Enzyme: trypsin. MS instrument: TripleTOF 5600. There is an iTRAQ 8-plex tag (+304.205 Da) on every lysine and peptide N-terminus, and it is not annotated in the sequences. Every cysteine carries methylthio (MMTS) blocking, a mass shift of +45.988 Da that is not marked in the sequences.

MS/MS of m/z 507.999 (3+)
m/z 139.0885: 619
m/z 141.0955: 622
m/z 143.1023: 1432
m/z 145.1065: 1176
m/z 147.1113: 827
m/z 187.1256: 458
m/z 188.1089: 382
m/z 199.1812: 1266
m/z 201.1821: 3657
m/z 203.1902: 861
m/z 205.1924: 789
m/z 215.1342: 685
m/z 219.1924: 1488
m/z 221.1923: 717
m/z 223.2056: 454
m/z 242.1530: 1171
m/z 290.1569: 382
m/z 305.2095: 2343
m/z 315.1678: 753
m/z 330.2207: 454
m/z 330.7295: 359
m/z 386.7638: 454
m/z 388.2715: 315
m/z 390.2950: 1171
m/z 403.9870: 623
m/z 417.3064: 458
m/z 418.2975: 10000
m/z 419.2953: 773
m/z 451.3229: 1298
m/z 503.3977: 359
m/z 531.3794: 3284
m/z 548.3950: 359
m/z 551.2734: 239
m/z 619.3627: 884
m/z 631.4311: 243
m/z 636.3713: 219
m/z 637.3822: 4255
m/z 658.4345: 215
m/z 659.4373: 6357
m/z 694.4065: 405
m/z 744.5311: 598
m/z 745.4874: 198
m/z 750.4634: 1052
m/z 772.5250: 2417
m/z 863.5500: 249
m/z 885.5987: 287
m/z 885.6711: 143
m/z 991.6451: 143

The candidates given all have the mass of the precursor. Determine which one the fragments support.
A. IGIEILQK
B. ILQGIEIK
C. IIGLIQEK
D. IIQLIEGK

The peptide is IIQLIEGK (D).

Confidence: 99%
Annotated peaks: a1 390.2950, b1 418.2975, y1 451.3229, b2 531.3794, y3-18 619.3627, y3 637.3822, b3 659.4373, a4 744.5311, y4 750.4634, b4 772.5250, y5 863.5500, b5 885.5987